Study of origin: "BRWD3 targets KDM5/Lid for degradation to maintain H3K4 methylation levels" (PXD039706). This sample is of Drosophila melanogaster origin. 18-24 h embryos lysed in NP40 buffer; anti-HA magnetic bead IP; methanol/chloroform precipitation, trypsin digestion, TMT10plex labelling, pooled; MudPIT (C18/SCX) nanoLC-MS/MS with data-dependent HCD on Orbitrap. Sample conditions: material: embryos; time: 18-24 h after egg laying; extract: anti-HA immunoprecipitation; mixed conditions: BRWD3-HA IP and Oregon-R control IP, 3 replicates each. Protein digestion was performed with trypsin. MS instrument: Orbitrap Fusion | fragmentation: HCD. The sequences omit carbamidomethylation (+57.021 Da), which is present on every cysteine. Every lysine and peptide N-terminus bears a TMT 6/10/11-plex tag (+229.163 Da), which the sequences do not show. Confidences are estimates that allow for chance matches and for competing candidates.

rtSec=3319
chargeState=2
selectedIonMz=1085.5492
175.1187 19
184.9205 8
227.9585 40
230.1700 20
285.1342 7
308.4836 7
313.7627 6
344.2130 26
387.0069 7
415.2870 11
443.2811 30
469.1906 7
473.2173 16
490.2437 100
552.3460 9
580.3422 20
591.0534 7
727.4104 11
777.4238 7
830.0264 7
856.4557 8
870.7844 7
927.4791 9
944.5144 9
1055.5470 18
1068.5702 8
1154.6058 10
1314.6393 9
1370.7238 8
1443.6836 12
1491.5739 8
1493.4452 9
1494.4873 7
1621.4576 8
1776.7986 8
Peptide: NVHFEAQVTPVNDPSMR
Est. probability: 0.99
Modified residues: only the fixed ones
Monoisotopic mass: 2169.0840 Da
Bonds covered: 10 of 16
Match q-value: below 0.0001
Species: Drosophila melanogaster
Measured neutral mass: 2169.084 Da
Order taken from the database: T9-D13, P14-M16
Ions assigned:
175.1187  y_1
230.1700  whole tag
285.1342  int(HF)
344.2130  b_1
415.2870  a_2
443.2811  b_2
473.2173  y_4-NH3
490.2437  y_4
552.3460  a_3
580.3422  b_3
727.4104  b_4
856.4557  b_5
927.4791  b_6
1055.5470  b_7
1154.6058  b_8
1314.6393  y_12
1443.6836  y_13